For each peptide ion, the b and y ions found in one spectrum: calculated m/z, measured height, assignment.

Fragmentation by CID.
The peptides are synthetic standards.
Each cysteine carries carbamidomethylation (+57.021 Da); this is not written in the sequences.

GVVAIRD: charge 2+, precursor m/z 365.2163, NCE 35
	m/z 134.045 intensidad 5 y1
	m/z 157.097 intensidad 28 b2
	m/z 256.166 intensidad 31 b3
	m/z 287.171 intensidad 58 y5++
	m/z 290.146 intensidad 8 y2
	m/z 298.698 intensidad 14 b6++
	m/z 327.203 intensidad 23 b4
	m/z 336.706 intensidad 2 y6++
	m/z 403.230 intensidad 38 y3
	m/z 440.287 intensidad 9 b5
	m/z 474.267 intensidad 75 y4
	m/z 573.336 intensidad 100 y5
	m/z 596.388 intensidad 15 b6

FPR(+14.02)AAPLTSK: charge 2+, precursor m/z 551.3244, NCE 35
	m/z 234.145 intensidad 39 y2
	m/z 245.128 intensidad 2 b2
	m/z 273.168 intensidad 3 y5++
	m/z 327.690 intensidad 4 b6++
	m/z 335.193 intensidad 32 y3
	m/z 384.232 intensidad 4 b7++
	m/z 415.245 intensidad 5 b3
	m/z 429.264 intensidad 4 y8++
	m/z 434.756 intensidad 12 b8++
	m/z 448.277 intensidad 5 y4
	m/z 478.272 intensidad 13 b9++
	m/z 486.282 intensidad 9 b4
	m/z 545.329 intensidad 19 y5
	m/z 557.319 intensidad 22 b5
	m/z 616.366 intensidad 4 y6
	m/z 654.372 intensidad 4 b6
	m/z 687.404 intensidad 14 y7
	m/z 767.456 intensidad 88 b7
	m/z 857.520 intensidad 6 y8
	m/z 868.504 intensidad 100 b8
	m/z 955.536 intensidad 59 b9

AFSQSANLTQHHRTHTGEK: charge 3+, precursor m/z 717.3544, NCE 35
	m/z 219.113 intensidad 2 b2
	m/z 306.145 intensidad 2 b3
	m/z 333.177 intensidad 1 y3
	m/z 414.720 intensidad 2 y7++
	m/z 434.225 intensidad 2 y4
	m/z 483.249 intensidad 2 y8++
	m/z 521.235 intensidad 2 b5
	m/z 551.779 intensidad 5 y9++
	m/z 592.273 intensidad 2 b6
	m/z 593.286 intensidad 2 b11++
	m/z 615.808 intensidad 8 y10++
	m/z 666.332 intensidad 13 y11++
	m/z 672.331 intensidad 8 y6
	m/z 706.315 intensidad 9 b7
	m/z 722.874 intensidad 1 y12++
	m/z 779.895 intensidad 17 y13++
	m/z 790.390 intensidad 2 b14++
	m/z 815.414 intensidad 26 y14++
	m/z 819.400 intensidad 2 b8
	m/z 858.930 intensidad 68 y15++
	m/z 922.959 intensidad 30 y16++
	m/z 966.475 intensidad 100 y17++
	m/z 1002.475 intensidad 18 b18++
	m/z 1048.506 intensidad 1 b10
	m/z 1102.550 intensidad 2 y9
	m/z 1185.565 intensidad 1 b11

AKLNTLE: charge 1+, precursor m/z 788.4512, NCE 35
	m/z 261.145 intensidad 4 y2
	m/z 313.223 intensidad 3 b3
	m/z 362.192 intensidad 3 y3
	m/z 427.266 intensidad 10 b4
	m/z 476.235 intensidad 3 y4
	m/z 528.314 intensidad 20 b5
	m/z 589.319 intensidad 11 y5
	m/z 641.398 intensidad 100 b6
	m/z 717.414 intensidad 2 y6

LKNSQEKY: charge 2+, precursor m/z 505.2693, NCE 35
	m/z 182.081 intensidad 60 y1
	m/z 242.186 intensidad 28 b2
	m/z 310.176 intensidad 24 y2
	m/z 350.685 intensidad 8 b6++
	m/z 356.229 intensidad 16 b3
	m/z 384.680 intensidad 24 y6++
	m/z 414.732 intensidad 100 b7++
	m/z 439.219 intensidad 52 y3
	m/z 443.261 intensidad 4 b4
	m/z 448.727 intensidad 56 y7++
	m/z 654.309 intensidad 48 y5
	m/z 700.362 intensidad 16 b6
	m/z 768.352 intensidad 68 y6
	m/z 828.457 intensidad 80 b7
	m/z 896.447 intensidad 4 y7

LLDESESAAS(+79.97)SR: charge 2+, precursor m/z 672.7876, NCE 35
	m/z 227.175 intensidad 29 b2
	m/z 262.151 intensidad 24 y2
	m/z 329.631 intensidad 2 y6++
	m/z 342.202 intensidad 31 b3
	m/z 394.153 intensidad 3 y7++
	m/z 429.149 intensidad 55 y3
	m/z 437.669 intensidad 2 y8++
	m/z 471.245 intensidad 27 b4
	m/z 500.186 intensidad 37 y4
	m/z 502.190 intensidad 6 y9++
	m/z 558.277 intensidad 24 b5
	m/z 559.703 intensidad 18 y10++
	m/z 571.224 intensidad 40 y5
	m/z 616.246 intensidad 20 y11++
	m/z 658.256 intensidad 100 y6
	m/z 687.320 intensidad 25 b6
	m/z 774.352 intensidad 13 b7
	m/z 787.298 intensidad 17 y7
	m/z 845.389 intensidad 37 b8
	m/z 874.330 intensidad 70 y8
	m/z 916.426 intensidad 31 b9
	m/z 1003.373 intensidad 21 y9
	m/z 1083.424 intensidad 3 b10
	m/z 1118.400 intensidad 83 y10
	m/z 1170.456 intensidad 3 b11
	m/z 1231.484 intensidad 2 y11

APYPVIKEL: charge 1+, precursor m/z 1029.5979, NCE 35
	m/z 332.160 intensidad 2 b3
	m/z 389.239 intensidad 6 y3
	m/z 429.213 intensidad 4 b4
	m/z 502.324 intensidad 9 y4
	m/z 528.282 intensidad 19 b5
	m/z 601.392 intensidad 6 y5
	m/z 641.366 intensidad 61 b6
	m/z 698.445 intensidad 100 y6
	m/z 769.461 intensidad 50 b7
	m/z 861.508 intensidad 25 y7
	m/z 898.503 intensidad 64 b8
	m/z 958.561 intensidad 3 y8

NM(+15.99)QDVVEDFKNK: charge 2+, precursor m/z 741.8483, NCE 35
	m/z 261.156 intensidad 14 y2
	m/z 262.086 intensidad 2 b2
	m/z 389.251 intensidad 44 y3
	m/z 390.144 intensidad 12 b3
	m/z 440.232 intensidad 3 y7++
	m/z 489.766 intensidad 1 y8++
	m/z 505.171 intensidad 14 b4
	m/z 536.319 intensidad 9 y4
	m/z 547.280 intensidad 3 y9++
	m/z 604.240 intensidad 32 b5
	m/z 611.774 intensidad 3 b10++
	m/z 651.346 intensidad 37 y5
	m/z 668.796 intensidad 9 b11++
	m/z 684.827 intensidad 8 y11++
	m/z 703.308 intensidad 28 b6
	m/z 832.351 intensidad 100 b7
	m/z 879.457 intensidad 1 y7
	m/z 947.378 intensidad 5 b8
	m/z 1093.552 intensidad 2 y9
	m/z 1094.446 intensidad 55 b9
	m/z 1336.584 intensidad 59 b11

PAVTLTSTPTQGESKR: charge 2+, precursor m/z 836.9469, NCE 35
	m/z 268.166 intensidad 5 b3
	m/z 369.213 intensidad 8 b4
	m/z 390.246 intensidad 8 y3
	m/z 451.738 intensidad 3 y8++
	m/z 482.297 intensidad 5 b5
	m/z 502.262 intensidad 3 y9++
	m/z 519.289 intensidad 3 y4
	m/z 576.310 intensidad 16 y5
	m/z 583.345 intensidad 8 b6
	m/z 596.302 intensidad 7 y11++
	m/z 652.844 intensidad 11 y12++
	m/z 670.377 intensidad 3 b7
	m/z 703.368 intensidad 26 y13++
	m/z 704.369 intensidad 5 y6
	m/z 752.902 intensidad 13 y14++
	m/z 771.425 intensidad 7 b8
	m/z 788.420 intensidad 8 y15++
	m/z 805.416 intensidad 20 y7
	m/z 902.469 intensidad 100 y8
	m/z 1003.517 intensidad 34 y9
	m/z 1090.549 intensidad 62 y10
	m/z 1097.584 intensidad 3 b11
	m/z 1191.596 intensidad 61 y11
	m/z 1283.648 intensidad 5 b13
	m/z 1304.680 intensidad 13 y12
	m/z 1405.728 intensidad 13 y13
	m/z 1498.775 intensidad 5 b15

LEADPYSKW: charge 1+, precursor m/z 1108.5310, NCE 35
	m/z 333.192 intensidad 2 y2
	m/z 420.224 intensidad 5 y3
	m/z 429.198 intensidad 3 b4
	m/z 526.251 intensidad 3 b5
	m/z 583.287 intensidad 1 y4
	m/z 680.340 intensidad 100 y5
	m/z 689.314 intensidad 18 b6
	m/z 776.346 intensidad 37 b7
	m/z 795.367 intensidad 4 y6
	m/z 866.404 intensidad 14 y7
	m/z 904.441 intensidad 43 b8
	m/z 995.447 intensidad 2 y8

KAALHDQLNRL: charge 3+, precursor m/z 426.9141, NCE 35
	m/z 132.102 intensidad 1 y1
	m/z 261.163 intensidad 4 b5++
	m/z 288.203 intensidad 2 y2
	m/z 318.677 intensidad 9 b6++
	m/z 322.198 intensidad 2 y5++
	m/z 379.711 intensidad 8 y6++
	m/z 382.706 intensidad 4 b7++
	m/z 384.261 intensidad 26 b4
	m/z 402.246 intensidad 15 y3
	m/z 439.248 intensidad 3 b8++
	m/z 448.241 intensidad 12 y7++
	m/z 496.270 intensidad 2 b9++
	m/z 504.783 intensidad 10 y8++
	m/z 515.330 intensidad 22 y4
	m/z 521.319 intensidad 5 b5
	m/z 540.301 intensidad 27 y9++
	m/z 574.320 intensidad 12 b10++
	m/z 575.820 intensidad 100 y10++
	m/z 636.346 intensidad 3 b6
	m/z 643.389 intensidad 15 y5
	m/z 758.416 intensidad 12 y6

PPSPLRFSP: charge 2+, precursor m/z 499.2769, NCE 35
	m/z 195.113 intensidad 7 b2
	m/z 203.103 intensidad 1 y2
	m/z 253.640 intensidad 2 y4++
	m/z 282.145 intensidad 8 b3
	m/z 324.695 intensidad 4 b6++
	m/z 350.171 intensidad 2 y3
	m/z 358.708 intensidad 14 y6++
	m/z 379.198 intensidad 3 b4
	m/z 398.229 intensidad 2 b7++
	m/z 402.224 intensidad 7 y7++
	m/z 441.745 intensidad 25 b8++
	m/z 450.751 intensidad 100 y8++
	m/z 492.282 intensidad 7 b5
	m/z 506.272 intensidad 1 y4
	m/z 619.356 intensidad 3 y5
	m/z 648.383 intensidad 3 b6
	m/z 716.409 intensidad 38 y6
	m/z 803.441 intensidad 20 y7
	m/z 882.483 intensidad 8 b8
	m/z 900.494 intensidad 25 y8

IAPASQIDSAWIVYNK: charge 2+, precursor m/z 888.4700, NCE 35
	m/z 424.219 intensidad 6 y3
	m/z 523.287 intensidad 7 y4
	m/z 568.309 intensidad 2 b6
	m/z 636.372 intensidad 4 y5
	m/z 681.393 intensidad 3 b7
	m/z 796.409 intensidad 3 y14++
	m/z 796.420 intensidad 100 b8
	m/z 822.451 intensidad 5 y6
	m/z 831.928 intensidad 4 y15++
	m/z 954.489 intensidad 2 b10
	m/z 980.520 intensidad 3 y8
	m/z 1095.547 intensidad 9 y9
	m/z 1140.568 intensidad 2 b11
	m/z 1208.631 intensidad 6 y10
	m/z 1253.652 intensidad 4 b12
	m/z 1336.690 intensidad 2 y11
	m/z 1352.721 intensidad 6 b13
	m/z 1423.722 intensidad 3 y12
	m/z 1515.784 intensidad 2 b14
	m/z 1591.812 intensidad 1 y14